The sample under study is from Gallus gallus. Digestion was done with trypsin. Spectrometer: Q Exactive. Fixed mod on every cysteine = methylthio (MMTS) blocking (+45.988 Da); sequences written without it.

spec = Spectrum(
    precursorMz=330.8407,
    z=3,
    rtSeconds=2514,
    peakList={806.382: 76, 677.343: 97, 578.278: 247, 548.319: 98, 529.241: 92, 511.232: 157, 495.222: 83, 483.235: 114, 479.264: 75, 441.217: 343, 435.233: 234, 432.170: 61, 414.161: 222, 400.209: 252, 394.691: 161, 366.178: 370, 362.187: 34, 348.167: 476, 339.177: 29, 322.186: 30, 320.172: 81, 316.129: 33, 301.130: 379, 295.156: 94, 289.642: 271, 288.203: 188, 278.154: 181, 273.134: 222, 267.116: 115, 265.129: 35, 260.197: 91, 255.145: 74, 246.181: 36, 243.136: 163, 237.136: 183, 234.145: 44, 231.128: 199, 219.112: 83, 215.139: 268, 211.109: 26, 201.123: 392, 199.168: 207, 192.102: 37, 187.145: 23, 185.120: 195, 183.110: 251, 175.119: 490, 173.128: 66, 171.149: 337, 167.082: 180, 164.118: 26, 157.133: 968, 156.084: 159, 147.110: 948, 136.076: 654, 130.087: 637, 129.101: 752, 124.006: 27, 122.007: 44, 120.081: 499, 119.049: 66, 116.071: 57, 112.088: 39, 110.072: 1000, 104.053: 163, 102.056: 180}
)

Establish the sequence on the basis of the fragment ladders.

The precursor is at m/z 330.8407, its charge is 3+, and its neutral mass is 989.500 Da.

We read the y series from the C-terminus, starting from water plus a proton (19.018):
y1 147.110: +128.092 = K
y2 278.154: +131.044 = M
y3 441.217: +163.063 = Y
y4 578.278: +137.061 = H
y5 677.343: +99.065 = V
y6 806.382: +129.039 = E
Between the last y ion and the whole peptide (MH+): 184.13 = perhaps A + L/I (order unknown)

From these steps alone: {184.13}EVHYMK.

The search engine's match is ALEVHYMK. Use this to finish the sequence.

The gap of 184.13 is AL, calculated 184.121.
The whole peptide comes to 989.500 Da, against 989.500 measured.

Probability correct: 99%
Assignments:
147.110 → y1
278.154 → y2
441.217 → y3
578.278 → y4
289.642 → y4^2
677.343 → y5
339.177 → y5^2
806.382 → y6
129.101 → y1-18
130.087 → y1-17
394.691 → y6-18^2
157.133 → a2
215.139 → int LE-28
237.136 → int VH
243.136 → int LE
273.134 → int HY-28
301.130 → int HY
348.167 → int EVH-18
366.178 → int EVH
432.170 → int HYM
479.264 → int LEVH
529.241 → int EVHY
102.056 → immonium E
104.053 → immonium M
110.072 → immonium H
136.076 → immonium Y